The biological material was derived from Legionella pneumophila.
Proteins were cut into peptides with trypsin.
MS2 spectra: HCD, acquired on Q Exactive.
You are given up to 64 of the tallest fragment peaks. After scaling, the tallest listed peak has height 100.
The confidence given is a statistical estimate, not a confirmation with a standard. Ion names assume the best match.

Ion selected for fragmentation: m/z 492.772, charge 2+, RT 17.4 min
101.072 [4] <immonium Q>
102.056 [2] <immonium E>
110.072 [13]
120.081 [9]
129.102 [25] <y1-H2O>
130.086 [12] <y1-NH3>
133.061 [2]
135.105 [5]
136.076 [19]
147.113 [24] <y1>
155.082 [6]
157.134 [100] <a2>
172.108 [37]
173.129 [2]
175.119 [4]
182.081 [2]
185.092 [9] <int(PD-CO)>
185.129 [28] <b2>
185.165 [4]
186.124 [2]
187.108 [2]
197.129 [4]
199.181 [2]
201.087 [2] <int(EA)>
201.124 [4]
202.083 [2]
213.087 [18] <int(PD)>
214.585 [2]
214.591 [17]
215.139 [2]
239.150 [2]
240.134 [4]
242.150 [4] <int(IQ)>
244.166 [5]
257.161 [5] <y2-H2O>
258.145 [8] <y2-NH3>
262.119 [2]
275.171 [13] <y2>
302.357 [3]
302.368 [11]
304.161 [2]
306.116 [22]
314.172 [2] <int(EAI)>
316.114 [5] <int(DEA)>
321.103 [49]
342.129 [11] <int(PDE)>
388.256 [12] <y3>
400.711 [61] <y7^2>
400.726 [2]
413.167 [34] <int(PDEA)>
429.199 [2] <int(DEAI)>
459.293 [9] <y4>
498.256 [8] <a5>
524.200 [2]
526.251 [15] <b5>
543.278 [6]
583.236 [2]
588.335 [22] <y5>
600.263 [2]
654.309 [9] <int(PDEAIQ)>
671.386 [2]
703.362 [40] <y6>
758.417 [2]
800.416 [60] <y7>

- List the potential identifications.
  {"ALPDEAIQK": "99%"}

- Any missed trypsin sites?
  There are none.

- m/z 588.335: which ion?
  The peak at m/z 588.335 belongs to y5, i.e. the last 5 residues (EAIQK), charge 1+.

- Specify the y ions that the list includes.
  y1, y2, y3, y4, y5, y6 and y7.

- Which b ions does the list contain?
  b2 and b5.